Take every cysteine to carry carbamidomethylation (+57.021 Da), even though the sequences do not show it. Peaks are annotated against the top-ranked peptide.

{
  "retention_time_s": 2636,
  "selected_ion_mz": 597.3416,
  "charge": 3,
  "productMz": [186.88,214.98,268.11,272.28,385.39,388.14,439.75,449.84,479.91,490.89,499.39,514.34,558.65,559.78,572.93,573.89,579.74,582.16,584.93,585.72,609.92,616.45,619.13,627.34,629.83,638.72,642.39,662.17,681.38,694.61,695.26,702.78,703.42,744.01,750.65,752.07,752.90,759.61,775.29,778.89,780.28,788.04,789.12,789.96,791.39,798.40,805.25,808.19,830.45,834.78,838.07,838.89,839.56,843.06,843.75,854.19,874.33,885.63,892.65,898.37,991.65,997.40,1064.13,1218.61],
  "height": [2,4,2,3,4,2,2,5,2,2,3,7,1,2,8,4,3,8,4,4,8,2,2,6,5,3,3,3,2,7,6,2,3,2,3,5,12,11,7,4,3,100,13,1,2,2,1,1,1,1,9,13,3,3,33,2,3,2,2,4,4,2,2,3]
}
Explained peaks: 268.11 = b3-NH3+, 272.28 = y2+, 385.39 = y3+, 514.34 = y4+, 582.16 = b11++, 627.34 = y5+, 662.17 = b6+, 703.42 = b13++, 759.61 = b14++, 775.29 = b7+, 874.33 = b8+
Sequences that fit:
#1 GVKVDYLVGTMIEIPR: 90%
Modifications: none
Elemental formula: C81H136N20O23S
Calculated mass: 1788.9808 Da
Error: +12.4 ppm
Share of listed intensity explained: 15%
Cleavages seen: 7 of 15
From protein: Pyruvate, phosphate dikinase (Amuc_1974, B2UNS1)
Residues: 773-788
Protein's organism: Akkermansia muciniphila

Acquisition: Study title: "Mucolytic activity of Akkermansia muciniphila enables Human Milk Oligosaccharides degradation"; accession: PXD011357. The origin of the sample is Akkermansia muciniphila ATCC BAA-835. Cell pellets lysed in SDS/DTT buffer by sonication; 40 µg protein run on a Bis-Tris gel, each lane cut into 3 slices, in-gel trypsin digestion; nLC-MS/MS on LTQ-Orbitrap XL, MaxQuant label-free quantification. Conditions of this sample: strain: Muc T (ATCC BAA-835); material: cells; genotype: wild type; medium: basal medium with 0.5% purified mucin; time: 15 h. Digested with trypsin. Fragmented by CID. Fragment tolerance: 0.5 m/z.